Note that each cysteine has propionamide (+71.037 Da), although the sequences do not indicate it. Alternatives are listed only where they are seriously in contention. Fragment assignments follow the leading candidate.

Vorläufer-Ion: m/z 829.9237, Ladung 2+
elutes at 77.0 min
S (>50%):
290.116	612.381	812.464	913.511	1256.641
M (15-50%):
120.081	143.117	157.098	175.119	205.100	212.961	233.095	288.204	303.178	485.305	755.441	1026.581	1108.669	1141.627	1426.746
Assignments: y7 (812.464), y8 (913.511), y5 (612.381), b3 (290.116), y11 (1256.641), y1 (175.119), a2 (205.100), y10 (1141.627), y9 (1026.581), y13 (1426.746), b2 (233.095), y2 (303.178), y6 (755.441)
Putative IDs:
1. TMGIDDLTGE(+14.02)PLVQR	0.90
PTMs: methylation on E10
Formula: C70H119N19O25S
Theoretical neutral mass: 1657.8345 Da
Error: -1.0 ppm
Bond coverage: 11 of 14
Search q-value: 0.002
Protein match: GTP:AMP phosphotransferase AK3, mitochondrial (AK3, P08760)
Position in protein: 147-161
Observed mass: 1657.833 Da
Residues whose order the peaks leave open: T1-M2, P11-V13

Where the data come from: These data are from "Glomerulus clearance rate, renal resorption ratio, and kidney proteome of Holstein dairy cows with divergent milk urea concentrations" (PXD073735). Derived from Bos taurus. Sample details: strain: German Holstein; material: kidney cortex and medulla; medium: total mixed ration, 15% crude protein. Proteins were cut into peptides with trypsin. The spectra were recorded on Q Exactive HF.